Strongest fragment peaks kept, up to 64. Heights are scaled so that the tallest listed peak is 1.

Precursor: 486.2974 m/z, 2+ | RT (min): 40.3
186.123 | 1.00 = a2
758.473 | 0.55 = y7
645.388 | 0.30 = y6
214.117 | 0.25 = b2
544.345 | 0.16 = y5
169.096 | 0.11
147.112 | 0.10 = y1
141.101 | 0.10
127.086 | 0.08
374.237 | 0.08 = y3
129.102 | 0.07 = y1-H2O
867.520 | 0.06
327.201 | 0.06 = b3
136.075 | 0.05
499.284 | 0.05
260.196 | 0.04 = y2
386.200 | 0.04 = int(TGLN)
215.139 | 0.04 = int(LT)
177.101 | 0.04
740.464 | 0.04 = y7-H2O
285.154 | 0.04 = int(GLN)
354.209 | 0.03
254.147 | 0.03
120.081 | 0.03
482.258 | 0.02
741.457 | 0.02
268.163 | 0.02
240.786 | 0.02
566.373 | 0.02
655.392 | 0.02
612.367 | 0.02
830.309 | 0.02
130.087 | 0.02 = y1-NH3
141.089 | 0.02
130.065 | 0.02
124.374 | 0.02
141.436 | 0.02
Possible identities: {"NVLTGLNLK": 0.99}
Theoretical neutral mass: 970.5811 Da
Precursor error: -0.9 ppm
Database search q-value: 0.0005
Protein match: Myosin motor domain-containing protein (hum-4, Q20456)

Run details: The material is from Caenorhabditis elegans. Recorded for this sample: material: embryos; treatment: heat stress (26 °C); extract: GFP-Trap immunoprecipitation. Digest: trypsin. Precursors were fragmented using HCD; instrument: Orbitrap Exploris 480.